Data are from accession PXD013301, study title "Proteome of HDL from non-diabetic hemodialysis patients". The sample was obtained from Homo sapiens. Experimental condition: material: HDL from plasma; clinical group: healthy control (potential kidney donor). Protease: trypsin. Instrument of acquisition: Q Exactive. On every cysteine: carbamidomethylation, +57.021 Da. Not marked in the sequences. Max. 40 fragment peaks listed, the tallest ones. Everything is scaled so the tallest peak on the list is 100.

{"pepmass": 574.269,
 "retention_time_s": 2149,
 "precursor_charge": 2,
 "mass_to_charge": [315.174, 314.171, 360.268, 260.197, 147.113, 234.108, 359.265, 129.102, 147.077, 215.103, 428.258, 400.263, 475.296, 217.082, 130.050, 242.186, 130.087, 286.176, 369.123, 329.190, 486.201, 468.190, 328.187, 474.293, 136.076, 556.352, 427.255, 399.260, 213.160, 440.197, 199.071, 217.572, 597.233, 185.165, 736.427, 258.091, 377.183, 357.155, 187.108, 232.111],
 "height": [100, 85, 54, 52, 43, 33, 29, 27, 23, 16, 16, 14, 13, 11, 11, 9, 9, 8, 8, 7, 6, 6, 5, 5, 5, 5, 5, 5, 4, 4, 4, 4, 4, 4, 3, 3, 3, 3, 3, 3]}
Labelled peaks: [(130.050, "y1-NH3"), (147.077, "y1"), (217.082, "y2-NH3"), (234.108, "y2"), (369.123, "b3-H2O"), (428.258, "y4-H2O"), (468.190, "b4-H2O"), (486.201, "b4"), (597.233, "b5-H2O")]
Top candidate: EPCVESLVSQ (0.80)
Observed mass: 1146.523 Da